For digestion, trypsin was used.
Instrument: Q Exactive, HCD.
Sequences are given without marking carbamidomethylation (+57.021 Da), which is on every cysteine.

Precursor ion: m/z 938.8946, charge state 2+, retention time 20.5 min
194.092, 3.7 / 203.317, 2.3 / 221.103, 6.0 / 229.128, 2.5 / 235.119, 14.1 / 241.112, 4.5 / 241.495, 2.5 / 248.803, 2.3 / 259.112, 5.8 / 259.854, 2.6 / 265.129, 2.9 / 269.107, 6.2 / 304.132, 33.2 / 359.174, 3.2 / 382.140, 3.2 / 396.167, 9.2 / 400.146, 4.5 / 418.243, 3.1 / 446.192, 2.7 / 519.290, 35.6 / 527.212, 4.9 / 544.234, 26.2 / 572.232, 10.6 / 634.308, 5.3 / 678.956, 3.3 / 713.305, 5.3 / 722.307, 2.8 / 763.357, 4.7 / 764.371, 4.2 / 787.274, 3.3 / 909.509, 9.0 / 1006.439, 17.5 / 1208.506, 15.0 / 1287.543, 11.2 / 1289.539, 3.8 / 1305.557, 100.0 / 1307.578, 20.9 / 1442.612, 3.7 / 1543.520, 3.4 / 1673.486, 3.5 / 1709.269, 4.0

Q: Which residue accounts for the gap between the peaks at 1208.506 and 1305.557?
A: It works out to 97.051, which fits proline (P) (residue mass 97.053).

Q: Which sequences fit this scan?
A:
  TAMMHPSDNEEDTTAAR [confident]

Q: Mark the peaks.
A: y4 418.243, y5 519.290, y6 634.308, y7 763.357, y9 1006.439, y11 1208.506, y12 1305.557, y13 1442.612, b3 304.132, b5 572.232, y2-NH3 229.128, y12-H2O 1287.543, y13-NH3 2+ 713.305, a5 544.234, int HP 235.119, int MH-CO 241.112, int MH 269.107, int MMH 400.146

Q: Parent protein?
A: Uncharacterized protein (LMXM_04_0690, E9AK52), residues 189 to 205.

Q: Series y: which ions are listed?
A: y4, y5, y6, y7, y9, y11, y12 and y13.

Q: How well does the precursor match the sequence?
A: The deviation from the calculated m/z of 938.8936 is +1.0 ppm.

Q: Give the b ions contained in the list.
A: b3 and b5.